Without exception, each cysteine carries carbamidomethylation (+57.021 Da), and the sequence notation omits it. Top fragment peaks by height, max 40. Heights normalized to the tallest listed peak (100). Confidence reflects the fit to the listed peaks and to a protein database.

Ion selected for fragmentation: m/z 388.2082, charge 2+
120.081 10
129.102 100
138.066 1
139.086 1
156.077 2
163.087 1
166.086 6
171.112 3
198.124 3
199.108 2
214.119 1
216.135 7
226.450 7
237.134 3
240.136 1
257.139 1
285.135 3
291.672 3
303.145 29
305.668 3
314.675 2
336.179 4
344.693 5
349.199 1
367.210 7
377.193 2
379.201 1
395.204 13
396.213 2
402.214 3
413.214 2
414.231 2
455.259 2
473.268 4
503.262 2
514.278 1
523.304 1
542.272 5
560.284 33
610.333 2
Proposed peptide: SKGTVHF [99%]
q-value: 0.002
Source protein: Collagen alpha-2(VI) chain (COL6A2, P12110)
Precursor neutral mass: 774.402 Da
Cleavage: one end was not made by the enzyme
Marked peaks: y1 (166.086) | y2 (303.145) | y3 (402.214) | y4 (503.262) | y5 (560.284) | y6 2+ (344.693) | b2 (216.135) | b5 (473.268) | b6 (610.333) | b6 2+ (305.668) | y2-H2O (285.135) | y5-H2O (542.272) | y6-NH3 2+ (336.179) | b2-H2O (198.124) | b2-NH3 (199.108) | b5-H2O (455.259) | precursor-H2O 2+ (379.201) | int VH (237.134) | int GTVH (395.204) | immonium F (120.081)

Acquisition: Sampled organism(s): Homo sapiens. Digestion of the proteins employed trypsin. The mass spectrometer was Orbitrap Exploris 480.